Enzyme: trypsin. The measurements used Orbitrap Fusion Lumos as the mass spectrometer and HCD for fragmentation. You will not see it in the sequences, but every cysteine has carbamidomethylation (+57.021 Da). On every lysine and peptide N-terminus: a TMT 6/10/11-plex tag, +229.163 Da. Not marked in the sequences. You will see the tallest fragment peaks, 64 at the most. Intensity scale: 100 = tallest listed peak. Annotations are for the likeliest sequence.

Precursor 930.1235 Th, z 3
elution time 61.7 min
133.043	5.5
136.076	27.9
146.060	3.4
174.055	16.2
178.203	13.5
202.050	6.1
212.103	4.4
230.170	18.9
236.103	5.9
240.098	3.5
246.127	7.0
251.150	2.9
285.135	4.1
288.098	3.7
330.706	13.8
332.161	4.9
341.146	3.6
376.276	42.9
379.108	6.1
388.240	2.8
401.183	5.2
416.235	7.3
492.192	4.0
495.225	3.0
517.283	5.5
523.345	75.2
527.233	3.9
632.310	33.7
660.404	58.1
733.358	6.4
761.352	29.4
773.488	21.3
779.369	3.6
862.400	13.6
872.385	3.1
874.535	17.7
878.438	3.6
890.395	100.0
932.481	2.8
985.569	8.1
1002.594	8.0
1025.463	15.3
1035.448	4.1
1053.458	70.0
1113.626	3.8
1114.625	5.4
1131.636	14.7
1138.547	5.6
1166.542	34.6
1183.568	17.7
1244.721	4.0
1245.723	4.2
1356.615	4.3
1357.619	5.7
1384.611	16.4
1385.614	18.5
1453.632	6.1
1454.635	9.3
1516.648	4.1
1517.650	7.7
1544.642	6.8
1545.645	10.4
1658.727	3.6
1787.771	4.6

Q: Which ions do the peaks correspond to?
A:
ion	m/z
Imm-C(cam)	133.043
Imm-Y	136.076
whole tag	230.170
LH internal	251.150
HF internal	285.135
y3++	330.706
LW[+31.9898] internal	332.161
y1	376.276
W[+31.9898]C internal	379.108
a2	388.240
b2	416.235
LW[+31.9898]C internal	492.192
YLW[+31.9898] internal	495.225
b3	517.283
y2	523.345
b4	632.310
y3	660.404
a5	733.358
b5	761.352
y4	773.488
a6	862.400
b6-H2O	872.385
y5	874.535
b6	890.395
y6-NH3	985.569
y6	1002.594
a7	1025.463
b7-H2O	1035.448
b7	1053.458
y7-H2O	1113.626
y7	1131.636
a8	1138.547
b8	1166.542
y8	1244.721
y8 M+1	1245.723
a9	1356.615
a9 M+1	1357.619
b9	1384.611
b9 M+1	1385.614
a10	1516.648
b10	1544.642
b10 M+1	1545.645

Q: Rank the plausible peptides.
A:
1. GETDEEYLW[+31.9898]CIEQTLHFK (prob. 90%)

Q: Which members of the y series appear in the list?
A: y1, y2, y3, y4, y5, y6, y7 and y8.

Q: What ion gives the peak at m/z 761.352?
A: Assignment for m/z 761.352: b5, i.e. the first 5 residues (GETDE), charge 1+.

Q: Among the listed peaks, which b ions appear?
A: b2, b3, b4, b5, b6, b7, b8, b9 and b10.

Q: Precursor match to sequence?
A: Theoretical m/z = 930.1229, thus error = +0.7 ppm.